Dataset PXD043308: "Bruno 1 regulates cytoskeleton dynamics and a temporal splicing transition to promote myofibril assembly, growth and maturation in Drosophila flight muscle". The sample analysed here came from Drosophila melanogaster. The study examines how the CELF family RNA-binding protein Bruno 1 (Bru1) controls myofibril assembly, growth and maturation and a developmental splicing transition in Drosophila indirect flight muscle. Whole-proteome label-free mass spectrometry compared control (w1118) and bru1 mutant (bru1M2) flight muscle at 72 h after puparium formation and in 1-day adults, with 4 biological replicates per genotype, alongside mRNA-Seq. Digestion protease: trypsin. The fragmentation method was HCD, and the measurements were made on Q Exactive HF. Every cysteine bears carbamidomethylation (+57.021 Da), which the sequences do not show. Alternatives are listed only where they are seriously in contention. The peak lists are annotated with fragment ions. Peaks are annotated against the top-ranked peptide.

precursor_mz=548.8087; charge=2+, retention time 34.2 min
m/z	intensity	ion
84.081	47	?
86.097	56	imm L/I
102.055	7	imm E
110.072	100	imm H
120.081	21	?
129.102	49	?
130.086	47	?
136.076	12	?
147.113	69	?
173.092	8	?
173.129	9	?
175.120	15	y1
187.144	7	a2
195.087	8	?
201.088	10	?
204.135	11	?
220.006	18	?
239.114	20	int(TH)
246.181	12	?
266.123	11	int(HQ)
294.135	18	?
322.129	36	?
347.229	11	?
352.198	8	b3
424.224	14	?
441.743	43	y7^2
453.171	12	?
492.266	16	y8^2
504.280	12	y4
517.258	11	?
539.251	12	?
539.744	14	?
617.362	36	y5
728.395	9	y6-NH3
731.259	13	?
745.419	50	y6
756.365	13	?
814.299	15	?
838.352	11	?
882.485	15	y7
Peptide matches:
#1 ITHQLELSR (99%)
Mods: none
Molecular formula: C47H81N15O15
Calculated monoisotopic mass: 1095.6037 Da
Precursor error: -0.7 ppm
From protein: FI23916p1 (13506, Q9W259)
Residues: 415-423
Taxon: Drosophila melanogaster